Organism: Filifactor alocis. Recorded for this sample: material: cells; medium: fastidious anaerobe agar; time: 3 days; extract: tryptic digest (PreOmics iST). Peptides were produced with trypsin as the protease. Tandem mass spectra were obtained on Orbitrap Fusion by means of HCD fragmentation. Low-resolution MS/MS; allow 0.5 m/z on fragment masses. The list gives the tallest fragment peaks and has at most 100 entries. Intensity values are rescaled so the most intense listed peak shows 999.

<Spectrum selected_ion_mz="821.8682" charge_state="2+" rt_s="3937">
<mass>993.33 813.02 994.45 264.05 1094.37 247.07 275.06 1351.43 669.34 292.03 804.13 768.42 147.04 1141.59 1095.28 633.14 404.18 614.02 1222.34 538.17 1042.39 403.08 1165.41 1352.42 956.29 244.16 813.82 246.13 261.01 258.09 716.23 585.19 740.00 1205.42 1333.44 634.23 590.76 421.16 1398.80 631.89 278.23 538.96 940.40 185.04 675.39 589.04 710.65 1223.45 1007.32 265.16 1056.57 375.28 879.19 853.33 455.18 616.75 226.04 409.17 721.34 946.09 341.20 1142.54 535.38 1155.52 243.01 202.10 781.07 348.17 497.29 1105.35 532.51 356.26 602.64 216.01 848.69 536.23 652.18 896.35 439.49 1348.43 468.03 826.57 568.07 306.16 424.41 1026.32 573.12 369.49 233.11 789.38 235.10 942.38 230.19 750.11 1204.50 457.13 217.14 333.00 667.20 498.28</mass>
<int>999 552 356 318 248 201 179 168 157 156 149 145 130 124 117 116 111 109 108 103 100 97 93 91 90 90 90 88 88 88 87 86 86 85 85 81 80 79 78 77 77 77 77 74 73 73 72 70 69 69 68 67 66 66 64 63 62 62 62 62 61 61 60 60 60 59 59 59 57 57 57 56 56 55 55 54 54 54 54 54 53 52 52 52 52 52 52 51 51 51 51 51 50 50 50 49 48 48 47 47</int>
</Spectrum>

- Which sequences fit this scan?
  QYEQTPQVMEMMK (99%)

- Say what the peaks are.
  147.04 is y1 | 261.01 is y2-NH3 | 264.05 is a2 | 275.06 is b2-NH3 | 292.03 is b2 | 403.08 is b3-H2O | 404.18 is b3-NH3 | 409.17 is y3 | 421.16 is b3 | 497.29 is y8++ | 538.17 is y4 | 633.14 is b5-NH3 | 652.18 is y5-NH3 | 669.34 is y5 | 768.42 is y6 | 813.02 is prec-H2O++ | 879.19 is y7-NH3 | 896.35 is y7 | 956.29 is b8-H2O | 993.33 is y8 | 994.45 is y8 iso1 | 1094.37 is y9 | 1095.28 is y9 iso1 | 1105.35 is b9 | 1204.50 is y10-H2O | 1205.42 is y10-NH3 | 1222.34 is y10 | 1223.45 is y10 iso1 | 1333.44 is y11-H2O | 1348.43 is b11-NH3 | 1351.43 is y11 | 1352.42 is y11 iso1

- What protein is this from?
  Uncharacterized protein (HMPREF0389_01577, D6GTY7), residues 124 to 136 (not unique: other genes encoding it, 1).

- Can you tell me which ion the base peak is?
  m/z 993.33 = y8; the last 8 residues (PQVMEMMK), charge 1+.

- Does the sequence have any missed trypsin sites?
  The peptide contains none.

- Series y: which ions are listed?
  y1, y3, y4, y5, y6, y7, y8, y9, y10 and y11.